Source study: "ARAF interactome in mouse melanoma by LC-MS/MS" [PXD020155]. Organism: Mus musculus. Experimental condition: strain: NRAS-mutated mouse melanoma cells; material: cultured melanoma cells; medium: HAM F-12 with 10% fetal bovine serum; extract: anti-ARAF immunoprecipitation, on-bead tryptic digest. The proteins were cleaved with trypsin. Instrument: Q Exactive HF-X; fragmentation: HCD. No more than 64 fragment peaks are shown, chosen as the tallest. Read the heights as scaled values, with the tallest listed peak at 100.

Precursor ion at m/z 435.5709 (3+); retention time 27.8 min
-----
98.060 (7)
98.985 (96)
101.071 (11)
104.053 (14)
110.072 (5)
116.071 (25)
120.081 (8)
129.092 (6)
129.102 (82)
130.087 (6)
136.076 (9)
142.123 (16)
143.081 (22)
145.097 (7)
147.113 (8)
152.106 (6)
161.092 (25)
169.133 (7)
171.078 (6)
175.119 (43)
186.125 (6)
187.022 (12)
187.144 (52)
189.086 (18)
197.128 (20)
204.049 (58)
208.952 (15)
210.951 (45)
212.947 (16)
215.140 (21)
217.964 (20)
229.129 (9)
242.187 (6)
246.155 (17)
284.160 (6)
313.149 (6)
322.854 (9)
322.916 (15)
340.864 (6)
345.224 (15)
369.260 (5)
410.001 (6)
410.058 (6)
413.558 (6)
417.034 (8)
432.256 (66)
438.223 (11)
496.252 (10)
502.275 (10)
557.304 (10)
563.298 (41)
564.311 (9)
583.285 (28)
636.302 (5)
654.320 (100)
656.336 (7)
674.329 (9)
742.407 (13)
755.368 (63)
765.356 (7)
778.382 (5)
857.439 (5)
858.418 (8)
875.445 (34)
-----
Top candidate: STIKPSQMSVAR - high, 99%
Modifications: none | Monoisotopic mass: 1303.6918 Da | Matched intensity: 30% | Bonds covered: 9 of 11 | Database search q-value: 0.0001 | Protein: PAN2-PAN3 deadenylation complex catalytic subunit Pan2 (Pan2, Q8BGF7) | Residues: 997-1008
Peak annotations: 175.119 -> y1, 246.155 -> y2, 345.224 -> y3, 432.256 -> y4, 563.298 -> y5, 778.382 -> y7, 875.445 -> y8, 438.223 -> y8++, 502.275 -> y9++, 189.086 -> b2, 742.407 -> b7, 229.129 -> y2-NH3, 674.329 -> y6-NH3, 857.439 -> y8-H2O, 858.418 -> y8-NH3, 171.078 -> b2-H2O, 284.160 -> b3-H2O, 161.092 -> a2, 313.149 -> internal PSQ, 101.071 -> Q immonium, 104.053 -> M immonium